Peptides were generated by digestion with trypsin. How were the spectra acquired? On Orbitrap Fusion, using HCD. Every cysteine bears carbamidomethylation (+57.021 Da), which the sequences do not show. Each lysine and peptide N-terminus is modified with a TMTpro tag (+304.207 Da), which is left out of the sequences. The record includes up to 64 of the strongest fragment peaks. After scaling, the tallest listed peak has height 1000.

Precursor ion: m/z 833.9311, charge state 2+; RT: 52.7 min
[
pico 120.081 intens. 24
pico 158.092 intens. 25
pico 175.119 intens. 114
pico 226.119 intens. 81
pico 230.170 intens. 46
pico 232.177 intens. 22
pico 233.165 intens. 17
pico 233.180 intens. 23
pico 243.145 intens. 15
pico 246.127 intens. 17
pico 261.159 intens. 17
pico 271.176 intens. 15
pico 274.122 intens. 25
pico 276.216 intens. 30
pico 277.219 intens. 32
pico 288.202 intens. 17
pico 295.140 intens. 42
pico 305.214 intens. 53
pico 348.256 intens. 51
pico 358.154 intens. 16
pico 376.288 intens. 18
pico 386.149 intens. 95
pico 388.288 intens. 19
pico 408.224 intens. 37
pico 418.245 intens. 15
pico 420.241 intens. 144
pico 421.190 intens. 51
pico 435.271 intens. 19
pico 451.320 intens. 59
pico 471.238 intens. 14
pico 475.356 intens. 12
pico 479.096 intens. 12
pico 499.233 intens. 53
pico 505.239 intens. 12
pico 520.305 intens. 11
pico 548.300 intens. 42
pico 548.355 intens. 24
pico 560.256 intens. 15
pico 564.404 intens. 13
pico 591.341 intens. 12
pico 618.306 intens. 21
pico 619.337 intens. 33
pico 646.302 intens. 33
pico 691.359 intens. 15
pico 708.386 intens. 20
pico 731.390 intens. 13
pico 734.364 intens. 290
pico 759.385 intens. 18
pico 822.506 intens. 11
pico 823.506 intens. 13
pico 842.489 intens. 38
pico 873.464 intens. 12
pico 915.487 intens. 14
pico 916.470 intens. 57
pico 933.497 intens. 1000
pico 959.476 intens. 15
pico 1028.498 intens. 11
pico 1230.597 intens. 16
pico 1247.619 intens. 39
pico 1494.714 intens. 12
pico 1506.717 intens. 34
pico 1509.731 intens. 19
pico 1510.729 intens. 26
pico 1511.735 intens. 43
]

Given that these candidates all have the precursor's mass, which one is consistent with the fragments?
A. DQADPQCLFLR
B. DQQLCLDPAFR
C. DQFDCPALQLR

A: DQADPQCLFLR. Matched b and y fragment ions: 12 for A, 4 for B and 5 for C.

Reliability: 0.99
Assigned peaks: 120.081 [immonium F], 158.092 [y1-NH3], 175.119 [y1], 226.119 [PQ internal], 233.165 [LF-CO internal], 246.127 [CL-CO internal], 261.159 [LF internal], 271.176 [y2-NH3], 274.122 [CL internal], 288.202 [y2], 305.214 [tag ion], 386.149 [PQC internal], 418.245 [y3-NH3], 420.241 [b1], 421.190 [CLF internal], 435.271 [y3], 499.233 [PQCL internal], 520.305 [a2], 548.300 [b2], 548.355 [y4], 591.341 [a3], 619.337 [b3], 646.302 [PQCLF internal], 691.359 [y5-NH3], 708.386 [y5], 734.364 [b4], 759.385 [PQCLFL internal], 916.470 [y7-NH3], 933.497 [y7], 959.476 [b6], 1230.597 [y10-NH3], 1247.619 [y10]